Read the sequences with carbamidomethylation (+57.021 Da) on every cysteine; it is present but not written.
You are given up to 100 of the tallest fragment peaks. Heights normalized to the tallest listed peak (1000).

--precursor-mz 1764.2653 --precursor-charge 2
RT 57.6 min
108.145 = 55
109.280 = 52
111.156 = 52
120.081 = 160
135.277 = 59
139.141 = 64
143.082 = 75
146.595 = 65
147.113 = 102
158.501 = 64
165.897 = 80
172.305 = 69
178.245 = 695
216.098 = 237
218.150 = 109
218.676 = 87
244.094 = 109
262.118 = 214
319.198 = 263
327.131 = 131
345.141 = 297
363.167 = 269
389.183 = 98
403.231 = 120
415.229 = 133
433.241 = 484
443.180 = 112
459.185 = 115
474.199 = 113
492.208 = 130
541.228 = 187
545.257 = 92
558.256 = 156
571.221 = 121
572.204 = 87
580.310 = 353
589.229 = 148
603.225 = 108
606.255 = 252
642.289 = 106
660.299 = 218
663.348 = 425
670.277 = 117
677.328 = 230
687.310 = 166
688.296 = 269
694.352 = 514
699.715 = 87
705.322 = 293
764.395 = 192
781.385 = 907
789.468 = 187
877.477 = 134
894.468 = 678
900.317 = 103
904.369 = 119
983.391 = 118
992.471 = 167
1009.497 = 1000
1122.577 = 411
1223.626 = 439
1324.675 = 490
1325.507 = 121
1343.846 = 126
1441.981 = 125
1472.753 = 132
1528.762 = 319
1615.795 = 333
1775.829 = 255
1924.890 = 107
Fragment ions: [(147.11, "y1 +K"), (218.15, "y2 +A"), (319.20, "y3 +T"), (433.24, "y4 +N"), (580.31, "y5 +F"), (694.35, "y6 +N"), (781.39, "y7 +S"), (894.47, "y8 +L"), (1009.50, "y9 +D"), (1122.58, "y10 +L"), (1223.63, "y11 +T"), (1324.68, "y12 +T"), (1528.76, "y14 +GF"), (1615.80, "y15 +S"), (1775.83, "y16 +C"), (262.12, "b2 +FN"), (363.17, "b3 +T"), (492.21, "b4 +E"), (606.26, "b5 +N"), (705.32, "b6 +V"), (415.23, "y4-H2O"), (677.33, "y6-NH3"), (992.47, "y9-NH3"), (474.20, "b4-H2O"), (589.23, "b5-NH3"), (687.31, "b6-H2O"), (688.30, "b6-NH3"), (904.37, "b8-NH3"), (1325.51, "b12-H2O"), (216.10, "internal NT"), (244.09, "internal EN"), (327.13, "internal NTE-H2O"), (345.14, "internal NTE"), (459.19, "internal NTEN"), (120.08, "Imm-F")]
Peptide call: FNTENVTDM[Oxidation]GSMFNFCSGFTTLDLSNFNTAK with an M+1 precursor
How sure: probable
Theoretical neutral mass: 3525.5163 Da
Share of listed intensity explained: 69%
Bond coverage: 20 of 30
Precursor neutral mass: 3526.516 Da (M+1 peak)

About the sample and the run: The sample material stems from Prevotella intermedia ATCC 25611 = DSM 20706. enzyme=trypsin. For these measurements the instrument was Orbitrap Fusion Lumos.